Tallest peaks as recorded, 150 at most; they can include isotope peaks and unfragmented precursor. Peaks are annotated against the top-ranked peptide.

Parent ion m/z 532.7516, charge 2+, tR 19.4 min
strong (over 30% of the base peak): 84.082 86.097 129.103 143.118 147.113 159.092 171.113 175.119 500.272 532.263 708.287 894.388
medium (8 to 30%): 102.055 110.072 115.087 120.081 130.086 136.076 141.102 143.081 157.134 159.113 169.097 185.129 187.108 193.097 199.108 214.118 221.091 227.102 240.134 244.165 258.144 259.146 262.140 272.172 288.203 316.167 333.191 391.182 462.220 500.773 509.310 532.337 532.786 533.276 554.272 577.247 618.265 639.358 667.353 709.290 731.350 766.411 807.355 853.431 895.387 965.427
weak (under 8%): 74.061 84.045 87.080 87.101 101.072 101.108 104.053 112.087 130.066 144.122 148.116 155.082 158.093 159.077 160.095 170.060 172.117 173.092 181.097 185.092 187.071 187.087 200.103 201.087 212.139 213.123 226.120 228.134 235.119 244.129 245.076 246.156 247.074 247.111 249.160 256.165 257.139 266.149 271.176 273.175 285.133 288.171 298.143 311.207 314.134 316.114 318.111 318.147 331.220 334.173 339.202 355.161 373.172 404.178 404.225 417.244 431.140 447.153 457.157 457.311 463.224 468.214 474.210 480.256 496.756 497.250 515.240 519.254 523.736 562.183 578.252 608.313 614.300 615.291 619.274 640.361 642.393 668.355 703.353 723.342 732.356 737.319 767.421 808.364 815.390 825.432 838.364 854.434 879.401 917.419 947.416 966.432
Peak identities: 84.045 is imm. E-H2O, 84.082 is imm. K-NH3, 101.108 is imm. K, 102.055 is imm. E, 104.053 is imm. M, 129.103 is y1-H2O, 130.086 is y1-NH3, 143.118 is a2, 144.122 is a2 13C, 147.113 is y1, 148.116 is y1 13C, 171.113 is b2, 172.117 is b2 13C, 240.134 is b3-H2O, 244.129 is y2-H2O, 258.144 is b3, 262.140 is y2, 316.114 is int N[Deamidated]AE, 318.111 is int MN[Deamidated]A, 318.147 is int SVM, 339.202 is b4-H2O, 373.172 is y3-H2O, 391.182 is y3, 404.178 is y7^2, 431.140 is int N[Deamidated]AED, 447.153 is int MN[Deamidated]AE, 462.220 is y4, 463.224 is y4 13C, 474.210 is y9-H2O^2, 577.247 is y5, 578.252 is y5 13C, 708.287 is y6, 709.290 is y6 13C, 807.355 is y7, 808.364 is y7 13C, 894.388 is y8, 895.387 is y8 13C, 947.416 is y9-H2O, 965.427 is y9, 966.432 is y9 13C
Top hit: VASVMN[Deamidated]AEDK, probability 99%
Modified residues: deamidation on N6
Elemental formula: C43H73N11O18S
Error: +2.9 ppm
Backbone bonds with an ion: 9 of 9
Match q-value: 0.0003
Source protein: 3-hydroxyacyl-CoA dehydrogenase (MXAN_5136, Q1D233)
Species: Myxococcus xanthus
Order not shown by the fragments: none

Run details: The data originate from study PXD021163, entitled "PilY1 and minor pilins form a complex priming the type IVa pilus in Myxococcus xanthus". The sample under study is from Myxococcus xanthus DK 1622. Sample details: strain: DK1622 derivative. Cleaved with trypsin. Instrument = Q Exactive.